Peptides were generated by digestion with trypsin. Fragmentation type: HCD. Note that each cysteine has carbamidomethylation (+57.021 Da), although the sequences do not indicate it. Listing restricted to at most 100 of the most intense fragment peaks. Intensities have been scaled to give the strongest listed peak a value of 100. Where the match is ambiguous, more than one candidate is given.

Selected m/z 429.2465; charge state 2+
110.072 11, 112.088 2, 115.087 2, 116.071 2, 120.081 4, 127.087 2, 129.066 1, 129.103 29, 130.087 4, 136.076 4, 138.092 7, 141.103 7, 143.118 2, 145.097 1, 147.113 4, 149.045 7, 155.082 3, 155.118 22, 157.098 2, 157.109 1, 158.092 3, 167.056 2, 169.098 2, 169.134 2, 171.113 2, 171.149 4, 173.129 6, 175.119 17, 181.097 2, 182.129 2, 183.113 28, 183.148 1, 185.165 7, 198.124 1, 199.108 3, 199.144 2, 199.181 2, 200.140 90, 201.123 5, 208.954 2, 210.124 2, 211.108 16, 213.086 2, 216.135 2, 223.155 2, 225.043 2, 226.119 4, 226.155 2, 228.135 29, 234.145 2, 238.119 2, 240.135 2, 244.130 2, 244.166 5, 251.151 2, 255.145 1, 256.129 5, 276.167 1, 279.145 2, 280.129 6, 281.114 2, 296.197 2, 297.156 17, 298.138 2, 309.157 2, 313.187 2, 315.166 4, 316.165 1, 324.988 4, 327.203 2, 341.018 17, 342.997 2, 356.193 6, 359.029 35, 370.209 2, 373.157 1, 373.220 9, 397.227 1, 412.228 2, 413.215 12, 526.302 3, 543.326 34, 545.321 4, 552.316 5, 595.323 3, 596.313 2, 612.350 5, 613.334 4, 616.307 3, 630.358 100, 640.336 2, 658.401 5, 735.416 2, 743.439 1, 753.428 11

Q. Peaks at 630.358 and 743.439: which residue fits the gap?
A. Taking the difference yields 113.081, in agreement with leucine or isoleucine (L/I), residue mass 113.084.

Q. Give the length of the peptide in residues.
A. A total of 8 residues.

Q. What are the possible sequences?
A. {"NLSLGPTR": "99%"}

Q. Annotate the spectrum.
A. y1 = 175.119, y2 = 276.167, y3 = 373.220, y5 = 543.326, y6 = 630.358, y7 = 743.439, b2 = 228.135, b3 = 315.166, y1-H2O = 157.109, y1-NH3 = 158.092, y3-NH3 = 356.193, y4-H2O = 412.228, y4-NH3 = 413.215, y5-NH3 = 526.302, y6-H2O = 612.350, y6-NH3 = 613.334, b2-H2O = 210.124, b2-NH3 = 211.108, b3-H2O = 297.156, b3-NH3 = 298.138, a2 = 200.140, internal GP-CO = 127.087, internal LG-CO = 143.118, internal GP = 155.082, internal LG = 171.113, internal LS-CO = 173.129, internal PT-H2O = 181.097, internal LS-H2O = 183.113, internal PT = 199.108, internal LS = 201.123, internal GPT-H2O = 238.119, internal GPT = 256.129, R-NH3 immonium = 112.088